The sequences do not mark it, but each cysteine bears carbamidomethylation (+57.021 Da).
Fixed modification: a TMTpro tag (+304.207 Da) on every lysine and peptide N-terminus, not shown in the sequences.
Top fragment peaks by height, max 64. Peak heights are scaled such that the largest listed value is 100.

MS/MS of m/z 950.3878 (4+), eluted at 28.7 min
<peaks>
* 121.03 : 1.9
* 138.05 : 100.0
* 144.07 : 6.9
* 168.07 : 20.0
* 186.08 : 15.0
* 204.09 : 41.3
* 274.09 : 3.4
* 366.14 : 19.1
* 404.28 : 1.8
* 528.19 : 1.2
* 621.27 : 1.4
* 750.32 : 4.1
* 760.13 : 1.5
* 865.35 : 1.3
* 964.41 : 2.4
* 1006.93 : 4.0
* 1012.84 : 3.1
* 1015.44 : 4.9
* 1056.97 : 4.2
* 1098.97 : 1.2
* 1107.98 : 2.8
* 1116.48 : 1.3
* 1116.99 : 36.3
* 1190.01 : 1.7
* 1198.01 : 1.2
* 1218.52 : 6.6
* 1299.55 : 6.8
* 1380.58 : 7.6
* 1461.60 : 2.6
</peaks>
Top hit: VN[Glycan:HexNAc4Hex5Fuc1]GSCEDVDECATGGR [0.90]
PTMs: an N-glycan of composition HexNAc4Hex5Fuc1 on N2
Elemental formula: C140[13C]7H241N27[15N]2O82S2
Matched intensity: 92%
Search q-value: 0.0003
Precursor neutral mass: 3797.522 Da
Fragment ions: HexNAc fragment oxonium = 138.05; HexNAc fragment oxonium = 144.07; HexNAc-2H2O oxonium = 168.07; HexNAc-H2O oxonium = 186.08; HexNAc oxonium = 204.09; HexHexNAc oxonium = 366.14; b1 = 404.28; Hex2HexNAc oxonium = 528.19; y6 = 621.27; y7 = 750.32; y8 = 865.35; y9 = 964.41; Y0++ = 1015.44; Y1++ = 1116.99; Y1+Fuc++ = 1190.01; Y2++ = 1218.52; Y3++ = 1299.55; Y4++ = 1380.58; Y5++ = 1461.60

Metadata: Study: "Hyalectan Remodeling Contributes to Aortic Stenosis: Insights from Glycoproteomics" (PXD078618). Species of origin: Homo sapiens. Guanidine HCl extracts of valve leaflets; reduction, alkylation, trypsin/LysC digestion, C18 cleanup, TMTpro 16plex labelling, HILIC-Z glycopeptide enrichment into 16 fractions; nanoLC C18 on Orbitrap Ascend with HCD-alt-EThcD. Sample details: material: aortic valve leaflet; extract: guanidine HCl extract, glycopeptide enriched (HILIC-Z); multiplexed groups: control valve, noncalcified and calcified regions of diseased valve, pooled reference. The digest was prepared with trypsin. Note that the data were acquired on Orbitrap Ascend with HCD fragmentation.